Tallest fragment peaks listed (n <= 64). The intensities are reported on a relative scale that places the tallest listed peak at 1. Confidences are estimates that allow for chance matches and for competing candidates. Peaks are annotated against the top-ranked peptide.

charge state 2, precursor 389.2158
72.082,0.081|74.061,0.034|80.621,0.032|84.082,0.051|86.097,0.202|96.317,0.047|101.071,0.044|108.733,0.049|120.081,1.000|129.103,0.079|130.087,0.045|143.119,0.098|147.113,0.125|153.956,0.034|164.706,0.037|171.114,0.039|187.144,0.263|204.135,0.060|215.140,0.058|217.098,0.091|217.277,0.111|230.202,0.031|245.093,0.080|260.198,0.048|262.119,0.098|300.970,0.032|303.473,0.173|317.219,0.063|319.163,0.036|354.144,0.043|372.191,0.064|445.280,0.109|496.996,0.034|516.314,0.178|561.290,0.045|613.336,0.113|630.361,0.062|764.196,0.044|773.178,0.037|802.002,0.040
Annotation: 147.113 is y1 +K | 260.198 is y2 +L | 317.219 is y3 +G | 445.280 is y5 +GA | 516.314 is y6 +A | 630.361 is y7 +N | 262.119 is b2 +FN | 129.103 is y1-H2O | 130.087 is y1-NH3 | 613.336 is y7-NH3 | 245.093 is b2-NH3 | 143.119 is int(GL-CO) | 171.114 is int(GL) | 84.082 is K-NH3 immonium | 86.097 is L/I immonium | 120.081 is F immonium
Sequence: FNAGAGLK (99%)
Molecular formula: C35H56N10O10; Monoisotopic mass: 776.4181 Da; Precursor mass error: -1.3 ppm; Cleavages seen: 6 of 7

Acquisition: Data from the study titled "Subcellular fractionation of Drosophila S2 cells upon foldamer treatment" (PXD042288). The sample was obtained from Drosophila melanogaster. Recorded for this sample: material: cultured cells; medium: Schneider's Drosophila medium; time: 48 h. Proteolysis: trypsin. MS instrument: Q Exactive HF | fragmentation: HCD.